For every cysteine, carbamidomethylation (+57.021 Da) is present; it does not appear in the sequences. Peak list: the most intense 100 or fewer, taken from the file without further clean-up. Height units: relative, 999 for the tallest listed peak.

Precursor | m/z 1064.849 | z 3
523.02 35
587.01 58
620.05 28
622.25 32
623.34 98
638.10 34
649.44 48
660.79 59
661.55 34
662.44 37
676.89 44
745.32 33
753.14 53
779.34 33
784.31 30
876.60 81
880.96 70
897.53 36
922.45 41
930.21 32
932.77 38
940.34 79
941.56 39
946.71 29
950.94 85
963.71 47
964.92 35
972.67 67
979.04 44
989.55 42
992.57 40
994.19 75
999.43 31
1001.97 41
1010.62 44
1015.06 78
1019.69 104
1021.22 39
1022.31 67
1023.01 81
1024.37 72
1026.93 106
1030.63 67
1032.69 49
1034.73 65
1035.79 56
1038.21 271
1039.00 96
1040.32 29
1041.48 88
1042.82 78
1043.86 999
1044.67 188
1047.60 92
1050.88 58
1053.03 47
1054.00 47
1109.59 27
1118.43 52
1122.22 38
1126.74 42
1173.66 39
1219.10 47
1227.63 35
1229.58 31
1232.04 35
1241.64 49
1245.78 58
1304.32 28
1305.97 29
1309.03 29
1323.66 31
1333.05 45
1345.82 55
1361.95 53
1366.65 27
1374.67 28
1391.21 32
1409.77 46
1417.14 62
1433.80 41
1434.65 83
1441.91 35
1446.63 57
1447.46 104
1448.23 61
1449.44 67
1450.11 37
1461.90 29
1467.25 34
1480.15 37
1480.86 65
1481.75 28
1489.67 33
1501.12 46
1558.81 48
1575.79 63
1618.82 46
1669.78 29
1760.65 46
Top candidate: M[+15.9949]IDHGM[+15.9949]NNVEFIAINTDGQALNLSKAESK (90%)
Modified residues: oxidation on M1 and oxidation on M6
Theoretical neutral mass: 3191.5227 Da
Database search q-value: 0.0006
Measured neutral mass: 3191.525 Da
Order taken from the database: M1-I14, T16-D17, G18-A20, N22-L23, S24-K29
Assigned peaks:
623.34,y12++
649.44,y6+
876.60,y8+
989.55,y9+
1245.78,y12+
1461.90,y14+
1575.79,y15+

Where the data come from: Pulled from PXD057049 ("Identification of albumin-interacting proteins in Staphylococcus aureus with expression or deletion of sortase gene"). The origin of the sample is Staphylococcus aureus. Experimental condition: genotype: srtA deletion; treatment: albumin bait; extract: albumin pull-down. Digestion protease: trypsin. MS2 spectra: CID, acquired on LTQ Orbitrap Elite. Low-resolution MS/MS; allow 0.5 m/z on fragment masses.